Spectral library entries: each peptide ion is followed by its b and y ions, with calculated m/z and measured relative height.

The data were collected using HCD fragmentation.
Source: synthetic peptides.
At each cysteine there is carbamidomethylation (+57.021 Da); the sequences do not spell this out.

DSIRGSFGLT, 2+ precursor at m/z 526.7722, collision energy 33
120.0655 (69) = y1;
203.0663 (2) = b2;
233.1496 (8) = y2;
290.1711 (1) = y3;
308.6561 (1) = b6^2;
316.1503 (1) = b3;
382.1903 (2) = b7^2;
410.7010 (7) = b8^2;
467.2431 (1) = b9^2;
472.2514 (7) = b4;
529.2729 (2) = b5;
616.3049 (7) = b6;
737.3940 (5) = y7;
763.3734 (16) = b7;
820.3948 (100) = b8;
850.4781 (4) = y8;
933.4789 (39) = b9

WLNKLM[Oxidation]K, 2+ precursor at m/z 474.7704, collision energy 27
147.1128 (16) = y1;
294.1482 (15) = y2;
300.1707 (22) = b2;
325.1887 (3) = y5^2;
381.7307 (8) = y6^2;
401.7177 (2) = b6^2;
407.2323 (12) = y3;
414.2136 (4) = b3;
535.3272 (9) = y4;
542.3085 (3) = b4;
649.3702 (100) = y5;
655.3926 (5) = b5;
762.4542 (46) = y6;
802.4280 (7) = b6

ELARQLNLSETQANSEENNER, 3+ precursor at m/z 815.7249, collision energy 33
175.1190 (25) = y1;
243.1339 (7) = b2;
304.1616 (8) = y2;
413.2325 (10) = b7^2;
418.2045 (9) = y3;
469.7745 (13) = b8^2;
470.2722 (16) = b4;
513.2905 (8) = b9^2;
532.2474 (31) = y4;
598.3307 (8) = b5;
628.3357 (11) = b11^2;
661.2900 (45) = y5;
711.4148 (30) = b6;
727.8835 (5) = b13^2;
790.3326 (38) = y6;
825.4577 (62) = b7;
877.3646 (64) = y7;
938.5418 (46) = b8;
991.4075 (100) = y8;
1025.5739 (29) = b9;
1062.4447 (94) = y9;
1102.0204 (4) = y19^2;
1154.6165 (37) = b10;
1190.5032 (28) = y10;
1255.6641 (13) = b11;
1291.5509 (15) = y11;
1383.7227 (8) = b12;
1420.5935 (5) = y12;
1454.7598 (3) = b13;
1507.6255 (6) = y13

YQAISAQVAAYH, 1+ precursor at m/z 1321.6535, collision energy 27
156.0768 (20) = y1;
292.1292 (12) = b2;
319.1401 (17) = y2;
363.1663 (45) = b3;
390.1772 (22) = y3;
461.2143 (79) = y4;
476.2504 (27) = b4;
560.2827 (61) = y5;
634.3195 (30) = b6;
688.3413 (48) = y6;
759.3784 (32) = y7;
762.3781 (51) = b7;
846.4105 (79) = y8;
861.4465 (69) = b8;
932.4836 (58) = b9;
959.4945 (16) = y9;
1003.5208 (100) = b10;
1030.5316 (38) = y10;
1166.5841 (81) = b11

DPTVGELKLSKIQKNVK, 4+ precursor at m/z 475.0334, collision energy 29
147.1128 (13) = y1;
213.0870 (25) = b2;
246.1812 (2) = y2;
314.1347 (11) = b3;
353.2291 (2) = y9^3;
360.2242 (4) = y3;
365.2345 (5) = y6^2;
395.9274 (6) = y10^3;
429.2820 (2) = y7^2;
433.6221 (40) = y11^3;
472.7980 (10) = y8^2;
476.6363 (3) = y12^3;
488.3191 (4) = y4;
495.6435 (100) = y13^3;
513.3031 (2) = b14^3;
528.6663 (65) = y14^3;
529.3400 (50) = y9^2;
562.3488 (85) = y15^3;
593.3875 (14) = y10^2;
594.6998 (16) = y16^3;
599.2672 (3) = b6;
616.3777 (8) = y5;
649.9296 (13) = y11^2;
714.4509 (3) = y12^2;
729.4617 (4) = y6;
742.9616 (82) = y13^2;
792.4958 (8) = y14^2;
843.0197 (2) = y15^2;
944.5887 (3) = y8;
1057.6729 (2) = y9

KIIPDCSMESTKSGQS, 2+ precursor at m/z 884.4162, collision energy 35
106.0499 (3) = y1;
234.1084 (6) = y2;
242.1863 (32) = b2;
355.2704 (100) = b3;
378.1619 (5) = y4;
506.2569 (36) = y5;
567.3501 (7) = b5;
607.3046 (24) = y6;
694.3366 (31) = y7;
707.2847 (25) = y13^2;
739.3549 (4) = b13^2;
763.8267 (11) = y14^2;
823.3792 (16) = y8;
945.4532 (5) = b8;
954.4197 (9) = y9;
1041.4517 (9) = y10;
1074.4958 (6) = b9;
1201.4824 (13) = y11;
1262.5756 (6) = b11;
1413.5620 (32) = y13

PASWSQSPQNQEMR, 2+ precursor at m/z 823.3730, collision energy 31
169.0972 (25) = b2;
175.1190 (7) = y1;
256.1292 (39) = b3;
306.1594 (12) = y2;
435.2020 (11) = y3;
442.2085 (10) = b4;
451.7111 (1) = y7^2;
495.2271 (1) = y8^2;
529.2405 (6) = b5;
563.2606 (7) = y4;
602.7724 (1) = y10^2;
657.2991 (8) = b6;
677.3035 (10) = y5;
695.8121 (3) = y11^2;
739.3281 (3) = y12^2;
744.3311 (9) = b7;
774.8466 (1) = y13^2;
805.3621 (7) = y6;
902.4149 (100) = y7;
969.4424 (1) = b9;
989.4469 (67) = y8;
1117.5055 (33) = y9;
1204.5375 (63) = y10;
1340.5865 (1) = b12;
1390.6168 (17) = y11;
1477.6488 (21) = y12;
1548.6859 (3) = y13

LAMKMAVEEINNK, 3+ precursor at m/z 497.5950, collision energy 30
131.0815 (14) = y2^2;
147.1128 (100) = y1;
185.1284 (66) = b2;
261.1557 (42) = y2;
375.1987 (41) = y3;
488.2827 (47) = y4;
588.3081 (32) = y10^2;
617.3253 (68) = y5;
646.3415 (63) = b6;
653.8283 (36) = y11^2;
689.3469 (54) = y12^2;
745.4099 (32) = b7;
746.3679 (71) = y6;
845.4363 (14) = y7;
916.4734 (24) = y8;
1047.5139 (40) = y9

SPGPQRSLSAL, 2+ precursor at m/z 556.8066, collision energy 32
132.1019 (29) = y1;
185.0921 (30) = b2;
203.1390 (27) = y2;
242.1135 (15) = b3;
290.1711 (8) = y3;
312.1666 (2) = b6^2;
339.1663 (1) = b4;
355.6826 (5) = b7^2;
412.2247 (24) = b8^2;
436.2534 (24) = y8^2;
455.7407 (29) = b9^2;
464.7642 (11) = y9^2;
467.2249 (1) = b5;
490.2871 (2) = y5;
491.2592 (25) = b10^2;
513.2905 (100) = y10^2;
623.3260 (6) = b6;
646.3882 (9) = y6;
710.3580 (7) = b7;
774.4468 (5) = y7;
823.4421 (24) = b8;
871.4996 (36) = y8;
910.4741 (25) = b9;
928.5211 (86) = y9;
981.5112 (19) = b10;
1025.5739 (3) = y10

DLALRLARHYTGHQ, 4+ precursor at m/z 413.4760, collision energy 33
147.0764 (63) = y1;
229.1183 (13) = b2;
284.1353 (4) = y2;
300.1554 (3) = b3;
341.1568 (3) = y3;
371.6670 (2) = y6^2;
413.5549 (2) = y10^3;
442.2045 (3) = y4;
451.2496 (18) = y11^3;
474.9286 (100) = y12^3;
485.2361 (1) = y8^2;
512.6233 (10) = y13^3;
605.2678 (2) = y5;
684.3807 (3) = b12^2;
742.3267 (1) = y6

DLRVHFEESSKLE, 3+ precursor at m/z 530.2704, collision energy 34
148.0604 (100) = y1;
229.1183 (14) = b2;
261.1445 (42) = y2;
311.1770 (54) = b5^2;
384.7112 (25) = b6^2;
385.2194 (26) = b3;
389.2395 (10) = y3;
449.2325 (42) = b7^2;
476.2715 (9) = y4;
484.2878 (13) = b4;
484.7322 (4) = y8^2;
513.7538 (34) = b8^2;
553.2617 (4) = y9^2;
557.2698 (22) = b9^2;
563.3035 (16) = y5;
600.7858 (10) = b10^2;
602.7958 (2) = y10^2;
621.3467 (87) = b5;
664.8333 (23) = b11^2;
680.8464 (2) = y11^2;
692.3461 (19) = y6;
721.3754 (9) = b12^2;
768.4152 (9) = b6;
821.3887 (13) = y7;
897.4577 (5) = b7;
968.4571 (4) = y8;
1026.5004 (5) = b8;
1113.5323 (4) = b9;
1200.5643 (4) = b10